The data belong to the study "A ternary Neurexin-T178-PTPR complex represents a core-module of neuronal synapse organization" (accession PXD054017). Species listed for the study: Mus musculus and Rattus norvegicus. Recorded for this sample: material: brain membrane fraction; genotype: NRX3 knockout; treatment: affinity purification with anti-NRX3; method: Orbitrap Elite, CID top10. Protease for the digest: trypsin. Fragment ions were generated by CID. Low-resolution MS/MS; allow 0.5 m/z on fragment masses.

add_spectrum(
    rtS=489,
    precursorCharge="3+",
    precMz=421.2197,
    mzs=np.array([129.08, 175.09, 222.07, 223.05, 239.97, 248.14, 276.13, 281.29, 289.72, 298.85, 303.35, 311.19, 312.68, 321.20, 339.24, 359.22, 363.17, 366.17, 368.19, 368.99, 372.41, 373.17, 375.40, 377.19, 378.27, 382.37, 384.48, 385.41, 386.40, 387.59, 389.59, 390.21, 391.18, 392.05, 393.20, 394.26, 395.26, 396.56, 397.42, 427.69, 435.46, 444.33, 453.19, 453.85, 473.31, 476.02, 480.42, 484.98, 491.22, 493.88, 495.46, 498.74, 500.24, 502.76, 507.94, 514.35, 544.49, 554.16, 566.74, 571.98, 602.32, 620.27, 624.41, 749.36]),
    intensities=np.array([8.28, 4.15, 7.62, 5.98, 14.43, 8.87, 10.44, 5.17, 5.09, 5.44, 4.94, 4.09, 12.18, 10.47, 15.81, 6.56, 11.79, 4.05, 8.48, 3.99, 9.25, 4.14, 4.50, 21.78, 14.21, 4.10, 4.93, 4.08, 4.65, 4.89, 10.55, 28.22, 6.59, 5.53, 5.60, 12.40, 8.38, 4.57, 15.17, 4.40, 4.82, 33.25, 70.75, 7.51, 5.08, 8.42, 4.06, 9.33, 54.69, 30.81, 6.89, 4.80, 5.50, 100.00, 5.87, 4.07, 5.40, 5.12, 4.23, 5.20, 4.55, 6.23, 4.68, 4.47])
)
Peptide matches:
1. EKVREETNTR 99%
Calculated mass: 1260.6422 Da | Precursor error: -3.9 ppm | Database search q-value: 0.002 | Order not fixed by the main ion series: none
Identified fragments:
m/z 175.09: y1
m/z 276.13: y2
m/z 390.21: y3
m/z 491.22: y4
m/z 620.27: y5
m/z 749.36: y6
m/z 453.19: y7^2
m/z 502.76: y8^2
m/z 566.74: y9^2
m/z 493.88: b8^2
m/z 363.17: b9^3
m/z 444.33: y7-18^2
m/z 239.97: b2-18
m/z 339.24: b3-18
m/z 312.68: b5-18^2
m/z 377.19: b6-18^2
m/z 484.98: b8-18^2
m/z 391.18: y3 13C